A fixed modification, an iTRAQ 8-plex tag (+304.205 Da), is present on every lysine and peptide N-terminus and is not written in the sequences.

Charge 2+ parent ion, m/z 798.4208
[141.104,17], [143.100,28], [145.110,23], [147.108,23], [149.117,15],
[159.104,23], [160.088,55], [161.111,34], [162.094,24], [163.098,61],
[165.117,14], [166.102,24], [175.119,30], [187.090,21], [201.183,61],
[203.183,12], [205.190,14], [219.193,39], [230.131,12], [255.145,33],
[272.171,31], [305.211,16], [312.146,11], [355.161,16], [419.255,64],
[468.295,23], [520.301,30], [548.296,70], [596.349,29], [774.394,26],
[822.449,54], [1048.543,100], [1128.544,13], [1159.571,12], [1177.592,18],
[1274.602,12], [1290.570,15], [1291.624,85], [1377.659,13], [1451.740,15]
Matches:
1) NEPEPEQPVPR | 0.99
Bonds covered: 7 of 10
Measured neutral mass: 1594.827 Da
Order not fixed by the main ion series: P3-E4, P5-E6, P8-V9
Fragment matches:
1048.543: y9
548.296: b2
419.255: b1
822.449: y7
255.145: y2-NH3
272.171: y2
175.119: y1
520.301: a2
596.349: y5
774.394: b4
468.295: y4
1177.592: y10
355.161: PEQ internal
305.211: cleaved tag
1128.544: b7
1159.571: y10-H2O

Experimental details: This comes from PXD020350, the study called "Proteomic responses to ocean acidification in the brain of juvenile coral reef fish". Species: Acanthochromis polyacanthus. Experimental condition: material: whole brain; time: juvenile, 5 weeks old; extract: protein, tryptic peptides, SCX fractionated; mixed channels: control and elevated CO2 (short-term, long-term, inter-generational) for sensitive and tolerant parental phenotypes. enzyme=trypsin. The mass spectrometer was Q Exactive HF.